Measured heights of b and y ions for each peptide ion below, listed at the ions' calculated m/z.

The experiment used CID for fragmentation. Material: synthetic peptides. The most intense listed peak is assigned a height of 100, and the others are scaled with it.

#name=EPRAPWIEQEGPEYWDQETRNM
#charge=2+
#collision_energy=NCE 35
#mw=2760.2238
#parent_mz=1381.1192
521.25 [2] y4
647.31 [1] b11^2+
650.29 [1] y5
760.36 [1] b13^2+
763.32 [1] y12^2+
778.35 [18] y6
850.46 [1] b7
893.38 [1] y7
934.93 [1] b15^2+
979.50 [2] b8
992.45 [1] b16^2+
1056.48 [1] b17^2+
1079.46 [1] y8
1107.56 [3] b9
1121.00 [1] b18^2+
1171.52 [1] b19^2+
1236.60 [4] b10
1242.52 [7] y9
1249.57 [1] b20^2+
1293.62 [1] b11
1306.59 [4] b21^2+
1316.60 [100] y21^2+
1390.68 [2] b12
//

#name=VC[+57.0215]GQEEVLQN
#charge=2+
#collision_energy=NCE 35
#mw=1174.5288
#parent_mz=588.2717
260.11 [2] b2
261.12 [27] y2
317.13 [3] b3
374.20 [63] y3
445.19 [8] b4
473.27 [52] y4
574.23 [24] b5
602.31 [12] y5
703.27 [52] b6
731.36 [6] y6
802.34 [100] b7
859.42 [2] y7
915.42 [68] b8
916.44 [27] y8
1043.48 [66] b9
1076.47 [1] y9
//

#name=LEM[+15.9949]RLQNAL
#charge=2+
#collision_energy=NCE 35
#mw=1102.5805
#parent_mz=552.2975
203.14 [4] y2
243.13 [7] b2
273.64 [1] b4^2+
317.18 [8] y3
330.18 [1] b5^2+
390.17 [2] b3
394.21 [3] b6^2+
431.23 [5] y7^2+
445.24 [6] y4
451.23 [16] b7^2+
486.75 [100] b8^2+
495.76 [7] y8^2+
546.27 [3] b4
558.32 [1] y5
659.35 [15] b5
714.43 [4] y6
787.41 [32] b6
861.46 [14] y7
901.46 [8] b7
972.49 [2] b8
990.50 [1] y8
//

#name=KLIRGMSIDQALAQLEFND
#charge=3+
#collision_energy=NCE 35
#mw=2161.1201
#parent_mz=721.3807
242.19 [1] b2
248.09 [3] y2
256.19 [1] b4^2+
350.22 [1] b6^2+
355.27 [1] b3
393.74 [1] b7^2+
395.16 [6] y3
450.28 [3] b8^2+
507.79 [5] b9^2+
511.37 [1] b4
524.20 [4] y4
568.39 [1] b5
571.82 [5] b10^2+
607.34 [11] b11^2+
637.28 [7] y5
663.88 [28] b12^2+
699.40 [28] b13^2+
699.43 [28] b6
763.43 [33] b14^2+
765.34 [7] y6
786.47 [1] b7
819.97 [38] b15^2+
836.38 [17] y7
884.49 [100] b16^2+
899.55 [1] b8
904.44 [1] y16^2+
949.46 [6] y8
958.03 [60] b17^2+
960.98 [1] y17^2+
1015.05 [17] b18^2+
1017.52 [2] y18^2+
1020.50 [2] y9
1142.64 [1] b10
1148.56 [1] y10
1213.67 [1] b11
1263.59 [1] y11
1326.76 [1] b12
1376.67 [1] y12
1397.79 [1] b13
1463.70 [1] y13
1525.85 [1] b14
1651.76 [1] y15
//

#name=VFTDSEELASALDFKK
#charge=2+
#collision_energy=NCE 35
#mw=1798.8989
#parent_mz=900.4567
275.21 [3] y2
348.19 [4] b3
422.28 [24] y3
440.25 [3] y8^2+
463.22 [8] b4
537.30 [27] y4
550.25 [6] b5
561.31 [2] y10^2+
625.83 [5] y11^2+
650.39 [21] y5
669.35 [24] y12^2+
679.29 [8] b6
721.42 [34] y6
726.86 [19] y13^2+
777.39 [81] y14^2+
808.34 [100] b7
808.46 [100] y7
827.40 [18] b15^2+
850.92 [34] y15^2+
879.49 [93] y8
921.42 [11] b8
992.46 [73] b9
992.58 [73] y9
1079.49 [8] b10
1121.62 [49] y10
1150.53 [9] b11
1250.66 [23] y11
1263.61 [10] b12
1337.69 [36] y12
1378.64 [12] b13
1452.72 [15] y13
1525.71 [8] b14
1553.77 [22] y14
1653.80 [10] b15
1700.84 [1] y15
//

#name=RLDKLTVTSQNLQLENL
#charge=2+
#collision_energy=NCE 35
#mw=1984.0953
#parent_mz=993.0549
375.19 [1] y3
385.22 [23] b3
464.28 [1] b8^2+
488.27 [4] y4
507.80 [1] b9^2+
513.31 [5] b4
616.33 [8] y5
626.40 [13] b5
628.85 [2] b11^2+
685.39 [5] b12^2+
727.45 [14] b6
729.41 [5] y6
749.42 [25] b13^2+
805.96 [21] b14^2+
826.51 [53] b7
843.46 [13] y7
858.46 [2] y15^2+
870.49 [53] b15^2+
927.51 [100] b16^2+
927.56 [100] b8
971.52 [15] y8
1014.59 [7] b9
1058.55 [3] y9
1142.65 [23] b10
1159.60 [10] y10
1256.70 [13] b11
1258.66 [4] y11
1359.71 [4] y12
1369.78 [36] b12
1472.80 [1] y13
1497.84 [26] b13
1600.89 [19] y14
1610.92 [6] b14
1715.92 [5] y15
1739.96 [1] b15
1829.00 [1] y16
//

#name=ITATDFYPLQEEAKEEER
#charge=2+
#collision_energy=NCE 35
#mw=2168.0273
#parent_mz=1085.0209
304.16 [1] y2
387.22 [1] b4
433.20 [2] y3
502.25 [1] b5
562.25 [4] y4
574.26 [1] y9^2+
649.32 [1] b6
679.33 [11] y11^2+
690.34 [4] y5
760.86 [3] y12^2+
761.38 [9] y6
804.40 [1] b14^2+
812.38 [3] b7
834.40 [20] y13^2+
868.92 [1] b15^2+
890.42 [7] y7
891.91 [4] y14^2+
909.44 [1] b8
933.44 [1] b16^2+
942.44 [7] y15^2+
977.96 [10] y16^2+
997.97 [1] b17^2+
1019.46 [11] y8
1022.52 [1] b9
1028.48 [5] y17^2+
1147.52 [6] y9
1150.58 [1] b10
1260.61 [5] y10
1279.62 [1] b11
1357.66 [100] y11
1408.66 [1] b12
1479.70 [1] b13
1520.72 [18] y12
1607.80 [1] b14
1667.79 [6] y13
1736.84 [2] b15
1782.82 [3] y14
1865.88 [2] b16
1883.87 [1] y15
1954.90 [1] y16
1994.92 [1] b17
//

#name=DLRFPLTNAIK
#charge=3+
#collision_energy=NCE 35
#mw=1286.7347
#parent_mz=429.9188
147.11 [5] y1
166.12 [1] y3^2+
193.11 [1] b3^2+
223.14 [1] y4^2+
229.12 [14] b2
260.20 [4] y2
266.65 [2] b4^2+
273.67 [10] y5^2+
315.17 [70] b5^2+
330.21 [1] y6^2+
331.23 [5] y3
371.72 [96] b6^2+
378.73 [18] y7^2+
422.24 [15] b7^2+
445.28 [17] y4
452.27 [3] y8^2+
479.26 [1] b8^2+
514.78 [6] b9^2+
530.32 [68] y9^2+
532.29 [33] b4
546.32 [100] y5
571.32 [9] b10^2+
586.86 [2] y10^2+
629.34 [4] b5
659.41 [10] y6
742.42 [7] b6
756.46 [2] y7
843.47 [1] b7
903.53 [1] y8
1028.55 [1] b9
//

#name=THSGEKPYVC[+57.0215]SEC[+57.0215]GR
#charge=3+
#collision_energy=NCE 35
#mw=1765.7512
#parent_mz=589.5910
175.12 [1] y1
192.09 [1] b4^2+
232.14 [1] y2
239.11 [18] b2
256.61 [1] b5^2+
261.11 [1] y4^2+
320.66 [1] b6^2+
326.15 [3] b3
369.18 [1] b7^2+
383.17 [1] b4
384.64 [1] y6^2+
392.17 [2] y3
434.18 [1] y7^2+
450.71 [1] b8^2+
500.25 [4] b9^2+
512.21 [2] b5
515.71 [1] y8^2+
521.21 [2] y4
564.23 [4] y9^2+
580.26 [2] b10^2+
608.25 [7] y5
623.78 [1] b11^2+
628.28 [4] y10^2+
640.30 [2] b6
688.30 [1] b12^2+
692.80 [1] y11^2+
721.31 [36] y12^2+
737.36 [1] b7
764.83 [100] y13^2+
768.28 [11] y6
768.32 [11] b13^2+
867.34 [4] y7
900.42 [1] b8
999.49 [1] b9
1030.41 [1] y8
1127.46 [8] y9
1159.52 [1] b10
1255.56 [1] y10
//

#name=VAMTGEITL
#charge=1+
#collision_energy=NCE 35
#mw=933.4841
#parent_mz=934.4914
346.23 [1] y3
403.20 [1] b4
460.22 [4] b5
475.28 [1] y4
532.30 [9] y5
589.27 [28] b6
633.35 [14] y6
702.35 [100] b7
764.39 [18] y7
803.40 [46] b8
835.42 [2] y8
//

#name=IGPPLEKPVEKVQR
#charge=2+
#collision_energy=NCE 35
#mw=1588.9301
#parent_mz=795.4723
268.17 [1] b3
303.18 [1] y2
365.22 [2] b4
368.22 [1] b7^2+
402.25 [2] y3
428.26 [1] y7^2+
466.28 [1] b9^2+
478.30 [2] b5
492.30 [1] y8^2+
530.34 [8] y4
607.34 [9] b6
613.37 [2] y10^2+
644.39 [1] b12^2+
659.38 [3] y5
661.89 [8] y11^2+
708.42 [2] b13^2+
710.42 [100] y12^2+
735.44 [4] b7
738.93 [28] y13^2+
758.45 [3] y6
832.49 [1] b8
855.50 [35] y7
931.56 [1] b9
983.60 [21] y8
1060.60 [4] b10
1112.64 [8] y9
1188.70 [2] b11
1225.73 [2] y10
1287.77 [1] b12
1322.78 [9] y11
1415.83 [2] b13
1419.83 [1] y12
1476.85 [1] y13
//

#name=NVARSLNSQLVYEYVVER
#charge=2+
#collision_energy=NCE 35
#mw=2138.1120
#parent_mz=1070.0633
304.16 [1] y2
403.23 [9] y3
441.26 [17] b4
502.30 [11] y4
528.29 [9] b5
542.30 [11] b10^2+
585.31 [1] y9^2+
591.83 [10] b11^2+
641.37 [9] b6
649.34 [5] y10^2+
665.36 [99] y5
673.36 [4] b12^2+
737.89 [5] b13^2+
749.88 [2] y12^2+
755.42 [17] b7
794.40 [27] y6
806.42 [2] y13^2+
819.42 [6] b14^2+
842.45 [9] b8
849.94 [2] y14^2+
918.49 [4] b16^2+
927.99 [12] y15^2+
957.47 [68] y7
963.51 [16] y16^2+
970.51 [28] b9
983.01 [3] b17^2+
1056.54 [43] y8
1083.59 [25] b10
1169.62 [38] y9
1182.66 [72] b11
1297.68 [21] y10
1345.72 [28] b12
1384.71 [44] y11
1474.76 [100] b13
1498.75 [38] y12
1611.84 [20] y13
1637.83 [10] b14
1698.87 [47] y14
1736.90 [17] b15
1835.96 [9] b16
1854.97 [1] y15
1965.01 [54] b17
//

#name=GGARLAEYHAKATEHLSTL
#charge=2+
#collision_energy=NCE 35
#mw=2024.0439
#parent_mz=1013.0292
342.19 [2] b4
455.27 [1] b5
478.24 [1] b9^2+
513.76 [1] b10^2+
526.31 [3] b6
535.80 [1] y10^2+
570.32 [10] y5
613.33 [1] b12^2+
655.35 [21] b7
699.37 [2] y6
728.37 [1] b14^2+
750.38 [1] y13^2+
796.90 [27] b15^2+
800.41 [7] y7
818.42 [12] b8
842.44 [1] y15^2+
853.44 [100] b16^2+
871.45 [15] y8
896.96 [35] b17^2+
920.49 [4] y16^2+
947.48 [36] b18^2+
955.47 [22] b9
984.52 [1] y18^2+
999.55 [14] y9
1026.51 [15] b10
1070.58 [9] y10
1154.61 [30] b11
1207.64 [11] y11
1225.64 [16] b12
1326.69 [3] b13
1370.71 [13] y12
1455.73 [25] b14
1499.75 [2] y13
1570.79 [1] y14
1592.79 [1] b15
1683.87 [1] y15
1792.91 [1] b17
//